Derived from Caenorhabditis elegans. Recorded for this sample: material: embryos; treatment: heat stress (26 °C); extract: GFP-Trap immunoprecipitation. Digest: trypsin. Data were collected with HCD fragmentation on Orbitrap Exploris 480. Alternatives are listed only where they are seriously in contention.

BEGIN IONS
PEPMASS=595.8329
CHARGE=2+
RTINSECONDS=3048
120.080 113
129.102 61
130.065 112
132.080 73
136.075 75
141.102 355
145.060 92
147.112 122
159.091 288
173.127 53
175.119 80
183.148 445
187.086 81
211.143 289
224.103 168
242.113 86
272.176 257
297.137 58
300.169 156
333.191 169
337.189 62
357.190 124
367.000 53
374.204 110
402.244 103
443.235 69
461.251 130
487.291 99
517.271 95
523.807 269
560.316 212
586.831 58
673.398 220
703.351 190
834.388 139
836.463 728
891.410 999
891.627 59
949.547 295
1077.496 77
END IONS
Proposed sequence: GSPLYLVQWK
Probability correct: 0.99
Modifications: none | Monoisotopic mass: 1189.6495 Da | Mass error: +1.4 ppm | Share of listed intensity explained: 55% | Bond coverage: 8 of 9 | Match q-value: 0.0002 | Protein match: Chromo domain-containing protein cec-4 (cec-4, Q19972) | Location: 100-109 | Protein's organism: Caenorhabditis elegans | Stretches of unproven order: G1-S2
Identified fragments: y(1)-18 (129.102); imm Y (136.075); b(2) (145.060); y(1) (147.112); imm W (159.091); PL-28 internal (183.148); PL internal (211.143); b(3)-18 (224.103); b(3) (242.113); y(2) (333.191); b(4)-18 (337.189); PLY internal (374.204); y(3)-18 (443.235); y(3) (461.251); PLYL internal (487.291); y(8)^2 (523.807); y(4) (560.316); y(5) (673.398); y(6) (836.463); y(7) (949.547)